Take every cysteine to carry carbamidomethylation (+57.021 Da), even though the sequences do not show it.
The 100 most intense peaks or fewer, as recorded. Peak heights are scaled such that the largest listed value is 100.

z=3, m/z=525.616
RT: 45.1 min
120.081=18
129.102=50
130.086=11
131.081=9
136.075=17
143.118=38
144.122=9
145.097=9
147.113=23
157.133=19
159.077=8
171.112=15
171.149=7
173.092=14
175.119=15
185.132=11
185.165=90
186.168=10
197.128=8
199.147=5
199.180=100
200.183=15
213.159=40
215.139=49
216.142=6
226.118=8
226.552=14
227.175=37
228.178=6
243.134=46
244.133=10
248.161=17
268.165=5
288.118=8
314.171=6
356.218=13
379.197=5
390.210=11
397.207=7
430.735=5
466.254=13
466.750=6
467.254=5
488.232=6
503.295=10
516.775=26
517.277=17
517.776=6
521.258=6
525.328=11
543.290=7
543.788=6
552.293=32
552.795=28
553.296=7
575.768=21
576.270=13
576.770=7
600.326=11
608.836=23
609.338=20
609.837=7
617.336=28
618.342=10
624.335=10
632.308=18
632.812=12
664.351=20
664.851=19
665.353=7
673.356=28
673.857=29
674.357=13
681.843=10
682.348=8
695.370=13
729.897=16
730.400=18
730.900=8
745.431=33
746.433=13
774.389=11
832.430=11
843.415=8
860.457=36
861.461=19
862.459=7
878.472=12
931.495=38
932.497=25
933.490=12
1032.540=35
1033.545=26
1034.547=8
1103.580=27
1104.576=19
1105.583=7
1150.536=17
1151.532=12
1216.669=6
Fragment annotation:
| m/z | ion |
|---|---|
| 185.17 | a2 |
| 129.10 | y1-H2O |
| 213.16 | b2 |
| 147.11 | y1 |
| 575.77 | y11²⁺ |
| 632.31 | y12²⁺ |
| 120.08 | imm F |
| 248.16 | y2 |
| 1150.54 | y11 |
| 576.27 | y11²⁺+i |
| 695.37 | y7 |
| 632.81 | y12²⁺+i |
| 1151.53 | y11+i |
| 130.09 | y1-NH3 |
| 832.43 | y8 |
| 681.84 | y13²⁺ |
| 624.34 | y6 |
| 186.17 | a2+i |
| 682.35 | y13²⁺+i |
| 576.77 | y11²⁺+2i |
Ranking:
* IVVIGCTHAGTAFTK (high, 99%)
Modified residues: only the fixed ones | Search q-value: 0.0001 | Protein's organism: Fervidobacterium pennivorans
Likely interfering peptide: ILELATADKNINTR/3 at m/z 524.63, with y1 175.12, b2 227.18, b3 356.22, y3 390.21, y4 503.30, y5 617.34, y6 745.43, y7 860.46, y8 931.50, y9 1032.54, y10 1103.58, y11 1216.67

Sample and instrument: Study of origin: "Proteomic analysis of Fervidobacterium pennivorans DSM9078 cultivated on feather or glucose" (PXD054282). The sample material stems from Fervidobacterium pennivorans DSM 9078. The sample: strain: DSM 9078; genome: CP003260. The digest was prepared with trypsin. Measurements were performed with Orbitrap Exploris 480 as the instrument.